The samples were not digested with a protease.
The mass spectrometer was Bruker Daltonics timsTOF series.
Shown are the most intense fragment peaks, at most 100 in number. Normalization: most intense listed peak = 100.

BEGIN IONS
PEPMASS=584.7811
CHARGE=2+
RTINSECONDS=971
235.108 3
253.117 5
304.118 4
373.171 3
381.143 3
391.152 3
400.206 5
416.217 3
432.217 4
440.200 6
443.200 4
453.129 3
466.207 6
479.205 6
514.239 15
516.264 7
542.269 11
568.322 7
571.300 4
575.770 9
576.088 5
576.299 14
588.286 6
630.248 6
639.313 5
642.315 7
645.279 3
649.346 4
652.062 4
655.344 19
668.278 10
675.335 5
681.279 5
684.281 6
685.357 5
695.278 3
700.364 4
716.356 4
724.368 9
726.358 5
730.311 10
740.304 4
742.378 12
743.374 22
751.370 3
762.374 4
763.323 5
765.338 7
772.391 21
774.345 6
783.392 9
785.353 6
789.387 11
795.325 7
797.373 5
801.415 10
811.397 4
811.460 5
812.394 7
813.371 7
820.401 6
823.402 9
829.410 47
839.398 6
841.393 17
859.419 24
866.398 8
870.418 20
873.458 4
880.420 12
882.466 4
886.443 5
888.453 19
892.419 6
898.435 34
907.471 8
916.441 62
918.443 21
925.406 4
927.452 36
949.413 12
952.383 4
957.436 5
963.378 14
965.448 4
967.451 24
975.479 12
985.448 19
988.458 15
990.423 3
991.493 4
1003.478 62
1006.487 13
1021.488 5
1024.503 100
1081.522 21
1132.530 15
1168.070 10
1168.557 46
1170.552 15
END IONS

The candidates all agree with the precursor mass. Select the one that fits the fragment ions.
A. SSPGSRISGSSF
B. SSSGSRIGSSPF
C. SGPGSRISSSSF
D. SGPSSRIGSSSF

Answer: C (SGPGSRISSSSF).

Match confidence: 99%
Fragment assignments:
ion	m/z
y2	253.12
y7	783.39
y8	870.42
y9	927.45
y10	1024.50
y11	1081.52
b6	542.27
b7	655.34
b8	742.38
b9	829.41
b10	916.44
b11	1003.48
y2-H2O	235.11
y10-H2O	1006.49
b8-H2O	724.37
b9-H2O	811.40
b9-NH3	812.39
b10-H2O	898.44
b11-H2O	985.45
a9	801.42
a10	888.45
a11	975.48
precursor-H2O^2	575.77
precursor	1168.56